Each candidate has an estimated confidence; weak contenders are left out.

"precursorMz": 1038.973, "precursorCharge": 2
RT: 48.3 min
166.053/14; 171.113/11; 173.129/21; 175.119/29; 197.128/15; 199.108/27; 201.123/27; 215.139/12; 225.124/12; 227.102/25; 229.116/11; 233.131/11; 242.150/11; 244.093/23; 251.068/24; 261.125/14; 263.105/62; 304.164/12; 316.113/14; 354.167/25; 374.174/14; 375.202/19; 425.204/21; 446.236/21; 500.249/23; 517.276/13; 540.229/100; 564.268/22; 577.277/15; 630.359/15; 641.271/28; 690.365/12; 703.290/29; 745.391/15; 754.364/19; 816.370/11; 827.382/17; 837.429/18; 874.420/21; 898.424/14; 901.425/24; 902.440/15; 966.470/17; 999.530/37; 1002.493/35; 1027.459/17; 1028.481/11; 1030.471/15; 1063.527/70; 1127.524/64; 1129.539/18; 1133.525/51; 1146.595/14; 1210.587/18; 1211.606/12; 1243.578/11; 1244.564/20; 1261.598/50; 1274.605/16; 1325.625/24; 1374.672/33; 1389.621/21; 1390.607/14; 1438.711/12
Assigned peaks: 175.119 -> y1; 304.164 -> y2; 375.202 -> y3; 446.236 -> y4; 517.276 -> y5; 630.359 -> y6; 745.391 -> y7; 874.420 -> y8; 1002.493 -> y9; 1133.525 -> y10; 1261.598 -> y11; 1374.672 -> y12; 225.124 -> b2; 354.167 -> b3; 425.204 -> b4; 540.229 -> b5; 703.290 -> b6; 816.370 -> b7; 500.249 -> y5-NH3; 1243.578 -> y11-H2O; 1244.564 -> y11-NH3; 197.128 -> a2; 1030.471 -> prec-NH3++; 201.123 -> int DL-CO; 229.116 -> int DL; 242.150 -> int LQ; 316.113 -> int EAD
First choice: [Gln->pyro-Glu]-QLEADYLQMQEDLAAAER - 0.90
Modified residues: cyclisation to pyroglutamate on the N-terminus; Elemental formula: C88H137N23O33S; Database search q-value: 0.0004; Neutral mass: 2075.931 Da

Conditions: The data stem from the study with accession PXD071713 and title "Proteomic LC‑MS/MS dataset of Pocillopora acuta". The analysed material came from Pocillopora acuta. Sample conditions: material: whole larvae (pool of 10); time: planula larva. Peptides were produced with trypsin as the protease. The instrument in this experiment was Q Exactive HF; ions were fragmented by HCD.